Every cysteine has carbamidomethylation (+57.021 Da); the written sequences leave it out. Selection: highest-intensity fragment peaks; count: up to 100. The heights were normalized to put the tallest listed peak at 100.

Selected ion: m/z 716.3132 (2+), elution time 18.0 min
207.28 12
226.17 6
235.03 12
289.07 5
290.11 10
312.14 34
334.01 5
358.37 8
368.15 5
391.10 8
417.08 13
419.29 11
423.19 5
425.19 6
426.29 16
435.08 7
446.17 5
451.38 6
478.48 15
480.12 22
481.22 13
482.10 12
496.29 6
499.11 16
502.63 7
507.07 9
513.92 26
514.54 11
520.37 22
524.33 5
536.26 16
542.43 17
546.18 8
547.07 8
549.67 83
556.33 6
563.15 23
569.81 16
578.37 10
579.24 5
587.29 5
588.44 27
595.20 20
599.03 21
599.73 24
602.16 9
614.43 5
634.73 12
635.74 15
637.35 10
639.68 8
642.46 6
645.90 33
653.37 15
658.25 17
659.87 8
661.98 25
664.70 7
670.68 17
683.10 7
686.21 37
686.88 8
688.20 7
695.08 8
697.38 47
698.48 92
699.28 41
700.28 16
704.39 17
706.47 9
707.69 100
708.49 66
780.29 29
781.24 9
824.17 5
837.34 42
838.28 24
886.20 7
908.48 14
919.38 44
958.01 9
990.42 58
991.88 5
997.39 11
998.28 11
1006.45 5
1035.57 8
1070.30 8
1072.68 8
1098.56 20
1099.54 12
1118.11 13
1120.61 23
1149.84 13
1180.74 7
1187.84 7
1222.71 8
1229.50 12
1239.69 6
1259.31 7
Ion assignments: [(312.14, "y2"), (426.29, "y3"), (563.15, "y4"), (780.29, "y6"), (837.34, "y7"), (419.29, "y7++"), (997.39, "y8"), (549.67, "y9++"), (634.73, "y11++"), (235.03, "b2"), (334.01, "b3"), (435.08, "b4"), (595.20, "b5"), (1006.45, "b9"), (546.18, "y4-NH3"), (1229.50, "a11"), (707.69, "prec-H2O++"), (781.24, "y6 iso1"), (838.28, "y7 iso1")]
Suggested sequence: YAVTCGGCHNHR
Est. probability: 99%
Alternatives: none
Elemental formula: C57H86N22O18S2
Monoisotopic mass: 1430.5932 Da
Precursor error: +13.0 ppm
Matched intensity: 27%
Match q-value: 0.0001
Precursor neutral mass: 1430.612 Da

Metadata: The sample: organism: Azotobacter chroococcum; strain: NCIMB 8003; material: cells. Proteins were cut into peptides with trypsin. The fragmentation method was CID, and the measurements were made on Orbitrap Fusion. Low-resolution MS/MS; allow 0.5 m/z on fragment masses.